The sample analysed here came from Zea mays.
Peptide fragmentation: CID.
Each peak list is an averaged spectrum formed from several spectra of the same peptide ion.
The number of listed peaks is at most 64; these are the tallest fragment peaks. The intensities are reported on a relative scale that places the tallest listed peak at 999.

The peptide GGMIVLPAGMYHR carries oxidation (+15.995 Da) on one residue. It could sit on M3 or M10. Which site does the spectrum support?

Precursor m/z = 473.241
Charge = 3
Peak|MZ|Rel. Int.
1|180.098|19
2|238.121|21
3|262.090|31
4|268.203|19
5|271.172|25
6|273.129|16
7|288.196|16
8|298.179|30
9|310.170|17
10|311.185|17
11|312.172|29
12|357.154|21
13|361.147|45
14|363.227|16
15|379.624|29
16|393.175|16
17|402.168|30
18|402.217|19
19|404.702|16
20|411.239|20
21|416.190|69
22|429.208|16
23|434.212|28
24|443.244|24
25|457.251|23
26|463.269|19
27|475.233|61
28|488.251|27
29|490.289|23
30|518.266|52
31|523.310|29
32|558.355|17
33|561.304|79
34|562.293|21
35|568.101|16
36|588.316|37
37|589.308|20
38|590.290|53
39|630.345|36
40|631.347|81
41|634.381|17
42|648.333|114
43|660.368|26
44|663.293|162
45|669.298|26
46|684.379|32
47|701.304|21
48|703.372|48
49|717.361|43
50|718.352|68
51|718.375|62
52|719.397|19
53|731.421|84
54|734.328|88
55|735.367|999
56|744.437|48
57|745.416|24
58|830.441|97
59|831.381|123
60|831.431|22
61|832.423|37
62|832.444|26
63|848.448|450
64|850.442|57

y5 at 663.293, y6 at 734.328 and y7 at 831.381 can be matched with the modification on M3, but not with it on M10. With the modification at M3, the peptide reads GGM(+15.99)IVLPAGMYHR.

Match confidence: firm, 99%
Annotation: 312.172 [y2] | 475.233 [y3] | 238.121 [y3++] | 663.293 [y5] | 734.328 [y6] | 831.381 [y7] | 416.190 [y7++] | 357.154 [b4-H2O] | 523.310 [b6-CH4SO]